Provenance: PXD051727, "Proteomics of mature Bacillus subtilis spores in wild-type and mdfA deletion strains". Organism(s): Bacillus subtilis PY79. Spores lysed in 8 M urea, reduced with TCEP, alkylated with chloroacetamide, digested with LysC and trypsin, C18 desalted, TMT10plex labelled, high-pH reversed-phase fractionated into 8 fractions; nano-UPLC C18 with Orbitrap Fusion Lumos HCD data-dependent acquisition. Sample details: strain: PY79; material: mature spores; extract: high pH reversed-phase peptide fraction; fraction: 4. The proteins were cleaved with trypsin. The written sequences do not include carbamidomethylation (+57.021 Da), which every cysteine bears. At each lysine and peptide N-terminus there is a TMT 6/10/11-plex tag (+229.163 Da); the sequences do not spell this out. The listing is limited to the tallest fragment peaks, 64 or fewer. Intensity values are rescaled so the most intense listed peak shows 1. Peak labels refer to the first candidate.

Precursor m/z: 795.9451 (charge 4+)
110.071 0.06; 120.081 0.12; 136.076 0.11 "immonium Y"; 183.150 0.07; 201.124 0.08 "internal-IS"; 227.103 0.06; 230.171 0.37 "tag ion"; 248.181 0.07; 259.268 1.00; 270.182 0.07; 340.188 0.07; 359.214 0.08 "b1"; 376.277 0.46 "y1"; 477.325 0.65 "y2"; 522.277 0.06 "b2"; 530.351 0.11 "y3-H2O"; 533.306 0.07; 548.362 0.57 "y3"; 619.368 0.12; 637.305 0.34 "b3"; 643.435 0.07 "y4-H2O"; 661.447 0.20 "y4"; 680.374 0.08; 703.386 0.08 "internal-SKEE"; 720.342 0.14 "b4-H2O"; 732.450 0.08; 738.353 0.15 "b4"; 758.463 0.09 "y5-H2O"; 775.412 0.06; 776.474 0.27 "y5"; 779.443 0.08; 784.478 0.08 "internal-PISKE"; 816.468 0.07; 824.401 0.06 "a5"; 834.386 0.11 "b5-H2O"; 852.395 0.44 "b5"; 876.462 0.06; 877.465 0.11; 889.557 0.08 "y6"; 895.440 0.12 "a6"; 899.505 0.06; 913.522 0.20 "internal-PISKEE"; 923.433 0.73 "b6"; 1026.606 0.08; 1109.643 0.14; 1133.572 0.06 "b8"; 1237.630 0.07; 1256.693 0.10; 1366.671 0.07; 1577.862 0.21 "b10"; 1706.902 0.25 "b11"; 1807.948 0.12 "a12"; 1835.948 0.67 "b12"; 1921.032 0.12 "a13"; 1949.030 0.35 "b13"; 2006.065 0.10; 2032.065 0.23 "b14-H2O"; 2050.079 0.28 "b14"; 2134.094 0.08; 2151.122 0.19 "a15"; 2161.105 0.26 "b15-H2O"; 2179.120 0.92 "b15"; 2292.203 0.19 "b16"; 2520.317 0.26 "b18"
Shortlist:
#1 EYDTNAPISKEELTELLDLATK: 99%
PTMs: only the fixed ones
Mass error: +2.9 ppm
Cleavages seen: 19 of 21
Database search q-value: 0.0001
Protein: Putative NAD(P)H nitroreductase YodC (yodC, P81102)
Location: 16-37
Measured neutral mass: 3179.751 Da